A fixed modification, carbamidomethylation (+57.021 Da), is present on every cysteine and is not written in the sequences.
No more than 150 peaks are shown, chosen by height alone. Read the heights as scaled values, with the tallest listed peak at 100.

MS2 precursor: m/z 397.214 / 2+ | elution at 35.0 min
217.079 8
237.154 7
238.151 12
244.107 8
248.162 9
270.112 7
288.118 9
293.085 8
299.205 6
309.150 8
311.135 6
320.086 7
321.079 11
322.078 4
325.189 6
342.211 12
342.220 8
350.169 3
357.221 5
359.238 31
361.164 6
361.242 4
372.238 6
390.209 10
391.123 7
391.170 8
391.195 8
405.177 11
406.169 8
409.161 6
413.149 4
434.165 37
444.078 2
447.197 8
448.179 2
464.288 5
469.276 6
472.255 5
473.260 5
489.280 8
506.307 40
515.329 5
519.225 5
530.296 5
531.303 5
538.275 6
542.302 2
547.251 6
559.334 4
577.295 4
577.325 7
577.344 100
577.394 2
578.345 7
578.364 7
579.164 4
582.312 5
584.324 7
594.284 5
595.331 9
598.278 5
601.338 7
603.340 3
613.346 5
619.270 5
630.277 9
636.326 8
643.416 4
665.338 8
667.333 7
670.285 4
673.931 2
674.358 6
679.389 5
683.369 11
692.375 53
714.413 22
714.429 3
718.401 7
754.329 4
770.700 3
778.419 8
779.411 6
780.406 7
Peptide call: TDAFALR
Confidence: 0.98
Alternatives: none
PTMs: none
Molecular formula: C35H56N10O11
Calculated monoisotopic mass: 792.4130 Da
Intensity explained: 37%
Bonds covered: 4 of 6
Species: Flavobacterium johnsoniae
Fragment ions:
577.344	y5
692.375	y6
506.307	y4
359.238	y3
342.211	y3-NH3
405.177	internal DAFA
288.118	b3
217.079	b2
489.280	y4-NH3
578.345	y5 iso1
674.358	y6-H2O

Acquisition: organism=Flavobacterium johnsoniae. Experimental condition: medium: CYE medium. Proteolytic enzyme: trypsin. Instrument used: timsTOF Pro.